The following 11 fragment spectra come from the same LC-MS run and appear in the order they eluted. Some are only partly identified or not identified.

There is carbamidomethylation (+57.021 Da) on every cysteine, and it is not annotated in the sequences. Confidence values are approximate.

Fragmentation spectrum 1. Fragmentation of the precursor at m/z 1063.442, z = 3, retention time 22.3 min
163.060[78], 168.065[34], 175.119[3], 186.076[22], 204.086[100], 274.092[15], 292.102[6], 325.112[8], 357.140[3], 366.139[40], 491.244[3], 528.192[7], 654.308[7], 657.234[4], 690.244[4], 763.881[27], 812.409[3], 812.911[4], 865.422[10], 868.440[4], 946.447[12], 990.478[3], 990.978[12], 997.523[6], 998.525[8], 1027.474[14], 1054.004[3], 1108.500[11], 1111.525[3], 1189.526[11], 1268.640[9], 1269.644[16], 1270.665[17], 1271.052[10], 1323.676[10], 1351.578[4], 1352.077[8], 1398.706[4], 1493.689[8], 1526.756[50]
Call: IVNETLYENTK with an N-glycan of about 1865 Da, composition not settled (0.90)
Measured neutral mass: 3187.304 Da
Fragment ions: 204.086 = ox HexNAc, 1526.756 = Y1, 366.139 = ox HexHexNAc, 168.065 = ox HexNAc-2H2O, 763.881 = Y1^2+, 186.076 = ox HexNAc-H2O, 1027.474 = Y4^2+, 946.447 = Y3^2+, 1108.500 = Y5^2+, 865.422 = Y2^2+, 1323.676 = Y0, 528.192 = ox Hex2HexNAc, 654.308 = y(5), 868.440 = y(7), 1111.525 = y(9), 491.244 = y(4)

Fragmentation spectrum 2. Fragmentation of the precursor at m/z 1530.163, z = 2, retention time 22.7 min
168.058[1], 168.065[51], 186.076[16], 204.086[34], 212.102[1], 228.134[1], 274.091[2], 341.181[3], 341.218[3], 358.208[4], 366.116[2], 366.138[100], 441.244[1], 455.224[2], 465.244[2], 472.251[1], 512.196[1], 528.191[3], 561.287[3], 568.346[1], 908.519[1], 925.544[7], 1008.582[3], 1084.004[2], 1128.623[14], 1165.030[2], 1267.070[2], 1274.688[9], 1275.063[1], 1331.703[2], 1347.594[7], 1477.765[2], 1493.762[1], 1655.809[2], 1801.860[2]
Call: LLNINPN(+2133.77)K (0.90)
Modifications: an N-glycan of composition HexNAc5Hex6Fuc1 on N7; Monoisotopic mass: 3058.3110 Da; Backbone bonds with an ion: 3 of 7; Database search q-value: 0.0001; Measured neutral mass: 3058.311 Da
Fragment ions: 366.138 = ox HexHexNAc, 168.065 = ox HexNAc-2H2O, 204.086 = ox HexNAc, 186.076 = ox HexNAc-H2O, 1128.623 = Y1, 1274.688 = Y1+Fuc, 925.544 = Y0, 358.208 = y(3), 341.181 = y(3)-17, 341.218 = b(3), 528.191 = ox Hex2HexNAc, 1331.703 = Y2, 1655.809 = Y4, 1477.765 = Y2+Fuc, 455.224 = y(4)-17, 472.251 = y(4), 212.102 = internal NP, 568.346 = b(5), 1493.762 = Y3, 512.196 = ox HexHexNAcFuc, 228.134 = internal LN

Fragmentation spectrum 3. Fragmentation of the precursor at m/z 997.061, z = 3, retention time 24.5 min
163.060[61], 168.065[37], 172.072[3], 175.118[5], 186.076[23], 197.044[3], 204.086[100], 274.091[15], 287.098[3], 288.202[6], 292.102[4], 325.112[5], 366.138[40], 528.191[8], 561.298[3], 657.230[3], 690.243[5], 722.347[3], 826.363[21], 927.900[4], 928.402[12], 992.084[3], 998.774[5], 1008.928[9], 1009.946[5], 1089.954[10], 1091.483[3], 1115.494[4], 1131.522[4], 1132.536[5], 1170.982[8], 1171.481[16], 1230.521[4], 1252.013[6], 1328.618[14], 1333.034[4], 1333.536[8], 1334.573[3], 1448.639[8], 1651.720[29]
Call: NGDAYGFYNNSVK carrying about 1541 Da of N-glycan of unsettled composition (0.90)
Measured neutral mass: 2988.161 Da
Fragment ions: 204.086 = ox HexNAc, 366.138 = ox HexHexNAc, 168.065 = ox HexNAc-2H2O, 1651.720 = Y1, 186.076 = ox HexNAc-H2O, 826.363 = Y1^2+, 1171.481 = Y5^2+ isotope, 1089.954 = Y4^2+, 1008.928 = Y3^2+, 1448.639 = Y0, 1170.982 = Y5^2+, 528.191 = ox Hex2HexNAc, 927.900 = Y2^2+, 172.072 = b(2), 561.298 = y(5), 287.098 = b(3)

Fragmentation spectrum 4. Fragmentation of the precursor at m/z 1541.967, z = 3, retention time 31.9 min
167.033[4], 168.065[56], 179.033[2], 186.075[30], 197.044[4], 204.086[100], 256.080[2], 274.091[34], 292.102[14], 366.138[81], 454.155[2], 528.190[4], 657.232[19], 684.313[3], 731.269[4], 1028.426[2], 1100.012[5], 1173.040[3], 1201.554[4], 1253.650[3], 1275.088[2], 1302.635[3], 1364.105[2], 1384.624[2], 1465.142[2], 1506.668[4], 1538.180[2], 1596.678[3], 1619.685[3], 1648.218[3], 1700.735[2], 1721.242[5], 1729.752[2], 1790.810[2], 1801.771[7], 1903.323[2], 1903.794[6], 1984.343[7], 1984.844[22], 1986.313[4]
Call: no reliable match
Measured neutral mass: 4622.879 Da

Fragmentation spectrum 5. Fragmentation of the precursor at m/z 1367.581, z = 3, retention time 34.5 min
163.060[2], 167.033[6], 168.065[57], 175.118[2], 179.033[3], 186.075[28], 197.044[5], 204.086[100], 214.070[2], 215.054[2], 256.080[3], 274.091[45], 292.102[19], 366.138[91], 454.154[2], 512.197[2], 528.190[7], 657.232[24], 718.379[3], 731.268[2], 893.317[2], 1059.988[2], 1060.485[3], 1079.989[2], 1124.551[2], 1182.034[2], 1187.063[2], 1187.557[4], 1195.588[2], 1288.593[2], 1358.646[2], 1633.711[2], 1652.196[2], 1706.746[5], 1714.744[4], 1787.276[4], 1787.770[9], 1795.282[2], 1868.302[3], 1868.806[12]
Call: ITPNNNGTYACFVSNLATGR, glycosylated (about 1931 Da of glycan, composition uncertain) (0.90)
Measured neutral mass: 4099.721 Da
Fragment ions: 204.086 = ox HexNAc, 366.138 = ox HexHexNAc, 168.065 = ox HexNAc-2H2O, 186.075 = ox HexNAc-H2O, 528.190 = ox Hex2HexNAc, 1187.557 = Y1^2+ isotope, 718.379 = y(7), 1187.063 = Y1^2+, 175.118 = y(1), 1358.646 = y(12), 1288.593 = Y2^2+, 512.197 = ox HexHexNAcFuc, 1124.551 = y(10), 1195.588 = y(11)

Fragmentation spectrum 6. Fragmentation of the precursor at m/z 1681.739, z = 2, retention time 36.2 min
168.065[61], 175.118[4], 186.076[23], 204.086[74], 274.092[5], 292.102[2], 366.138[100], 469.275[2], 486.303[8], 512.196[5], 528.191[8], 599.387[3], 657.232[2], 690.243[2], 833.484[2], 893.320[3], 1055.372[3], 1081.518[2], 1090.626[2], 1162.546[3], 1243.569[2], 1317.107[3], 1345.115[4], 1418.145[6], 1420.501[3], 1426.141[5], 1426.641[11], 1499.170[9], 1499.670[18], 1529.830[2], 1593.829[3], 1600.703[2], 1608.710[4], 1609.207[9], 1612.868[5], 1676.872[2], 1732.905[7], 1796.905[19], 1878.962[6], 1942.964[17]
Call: M(+15.99)IENGSLSFLPTLR with an N-glycan of about 1769 Da, composition not settled (0.90)
Measured neutral mass: 3361.463 Da
Fragment ions: 366.138 = ox HexHexNAc, 204.086 = ox HexNAc, 168.065 = ox HexNAc-2H2O, 186.076 = ox HexNAc-H2O, 1796.905 = Y1, 1942.964 = Y1+Fuc, 528.191 = ox Hex2HexNAc, 486.303 = y(4), 512.196 = ox HexHexNAcFuc, 175.118 = y(1), 1593.829 = Y0, 599.387 = y(5), 1162.546 = Y4^2+, 1243.569 = Y5^2+, 1081.518 = Y3^2+, 469.275 = y(4)-17, 833.484 = y(7), 1090.626 = y(10)

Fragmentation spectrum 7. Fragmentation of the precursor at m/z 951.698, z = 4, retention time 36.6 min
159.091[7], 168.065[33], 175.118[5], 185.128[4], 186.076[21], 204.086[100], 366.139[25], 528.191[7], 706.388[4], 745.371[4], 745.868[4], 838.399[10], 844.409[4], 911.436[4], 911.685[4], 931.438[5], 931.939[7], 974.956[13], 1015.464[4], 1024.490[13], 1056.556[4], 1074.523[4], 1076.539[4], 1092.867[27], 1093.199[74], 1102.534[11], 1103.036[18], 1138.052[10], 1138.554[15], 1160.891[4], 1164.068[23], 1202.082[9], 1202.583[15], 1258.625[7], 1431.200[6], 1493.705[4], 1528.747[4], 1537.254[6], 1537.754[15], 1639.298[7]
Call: VN(+730.26)GTWLQAGVVSWGEGCAQPNRPGIYTR (0.90)
Modifications: an N-glycan of composition HexNAc2Hex2 on N2; Monoisotopic mass: 3802.7632 Da; Backbone bonds with an ion: 11 of 27; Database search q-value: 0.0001; Measured neutral mass: 3802.763 Da
Fragment ions: 204.086 = ox HexNAc, 1093.199 = Y1^3+ isotope, 168.065 = ox HexNAc-2H2O, 1092.867 = Y1^3+, 366.139 = ox HexHexNAc, 186.076 = ox HexNAc-H2O, 1103.036 = y(20)^2+ isotope, 1537.754 = Y0^2+ isotope, 1138.554 = y(21)^2+ isotope, 1202.583 = y(22)^2+ isotope, 1024.490 = y(18)^2+, 974.956 = y(17)^2+, 1102.534 = y(20)^2+, 1138.052 = y(21)^2+, 838.399 = y(15)^2+, 1202.082 = y(22)^2+, 931.939 = y(16)^2+ isotope, 159.091 = Imm-W, 1258.625 = y(23)^2+, 528.191 = ox Hex2HexNAc, 1537.254 = Y0^2+, 175.118 = y(1), 931.438 = y(16)^2+, 745.868 = y(13)^2+ isotope, 706.388 = y(6), 745.371 = y(13)^2+, 1056.556 = y(9)-17

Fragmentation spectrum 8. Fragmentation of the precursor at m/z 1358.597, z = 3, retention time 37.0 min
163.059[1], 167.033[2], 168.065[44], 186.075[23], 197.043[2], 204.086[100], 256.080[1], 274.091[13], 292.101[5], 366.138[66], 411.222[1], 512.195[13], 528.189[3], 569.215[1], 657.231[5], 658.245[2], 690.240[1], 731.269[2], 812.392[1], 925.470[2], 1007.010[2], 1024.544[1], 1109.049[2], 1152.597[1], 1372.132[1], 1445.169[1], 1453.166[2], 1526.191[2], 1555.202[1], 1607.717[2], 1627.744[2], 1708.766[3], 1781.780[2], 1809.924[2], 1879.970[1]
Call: LN(+2262.81)DTTLQVLNTWYTK isolated at M+1 (0.90)
Modifications: an N-glycan of composition HexNAc5Hex5Fuc1NeuAc1 on N2; Monoisotopic mass: 4071.7452 Da; Backbone bonds with an ion: 5 of 14; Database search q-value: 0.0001; Measured neutral mass: 4072.769 Da (M+1 peak)
Fragment ions: 204.086 = ox HexNAc, 366.138 = ox HexHexNAc, 168.065 = ox HexNAc-2H2O, 186.075 = ox HexNAc-H2O, 512.195 = ox HexHexNAcFuc, 274.091 = ox NeuAc-H2O, 657.231 = ox HexHexNAcNeuAc, 292.101 = ox NeuAc, 528.189 = ox Hex2HexNAc, 1007.010 = Y1^2+, 1809.924 = Y0, 925.470 = y(7), 1152.597 = y(9), 1024.544 = y(8), 411.222 = y(3), 812.392 = y(6)

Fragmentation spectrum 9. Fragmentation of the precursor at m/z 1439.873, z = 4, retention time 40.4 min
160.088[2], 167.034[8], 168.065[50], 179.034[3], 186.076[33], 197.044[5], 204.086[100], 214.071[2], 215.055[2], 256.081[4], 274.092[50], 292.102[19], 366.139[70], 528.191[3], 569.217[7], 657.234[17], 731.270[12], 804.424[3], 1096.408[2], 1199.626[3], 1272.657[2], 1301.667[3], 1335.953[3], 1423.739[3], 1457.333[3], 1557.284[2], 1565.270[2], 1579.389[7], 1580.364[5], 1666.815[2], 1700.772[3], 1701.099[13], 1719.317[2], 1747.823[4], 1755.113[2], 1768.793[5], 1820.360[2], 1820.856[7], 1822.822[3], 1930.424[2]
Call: no confident match
Measured neutral mass: 5755.463 Da

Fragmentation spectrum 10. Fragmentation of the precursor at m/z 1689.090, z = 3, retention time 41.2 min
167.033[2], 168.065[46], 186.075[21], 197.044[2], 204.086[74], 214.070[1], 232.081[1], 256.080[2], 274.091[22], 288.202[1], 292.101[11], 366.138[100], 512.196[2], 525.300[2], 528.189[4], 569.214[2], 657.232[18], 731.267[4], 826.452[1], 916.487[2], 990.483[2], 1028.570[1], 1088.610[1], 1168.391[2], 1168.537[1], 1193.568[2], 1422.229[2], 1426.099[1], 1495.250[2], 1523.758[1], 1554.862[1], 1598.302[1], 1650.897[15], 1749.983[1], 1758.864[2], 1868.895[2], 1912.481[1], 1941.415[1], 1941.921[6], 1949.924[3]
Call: unknown
Measured neutral mass: 5064.248 Da

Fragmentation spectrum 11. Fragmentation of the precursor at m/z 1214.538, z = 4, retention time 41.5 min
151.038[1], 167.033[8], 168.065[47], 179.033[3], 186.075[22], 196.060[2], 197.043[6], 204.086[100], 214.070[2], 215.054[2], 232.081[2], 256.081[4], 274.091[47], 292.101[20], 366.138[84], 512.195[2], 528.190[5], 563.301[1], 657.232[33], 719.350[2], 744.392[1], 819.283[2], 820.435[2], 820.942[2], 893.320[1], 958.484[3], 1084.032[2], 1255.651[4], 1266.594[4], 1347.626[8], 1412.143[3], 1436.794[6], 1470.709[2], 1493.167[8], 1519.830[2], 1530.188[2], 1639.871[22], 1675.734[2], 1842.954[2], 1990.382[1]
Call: none found
Measured neutral mass: 4854.123 Da

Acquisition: Digest: trypsin. Tandem mass spectra were obtained by HCD.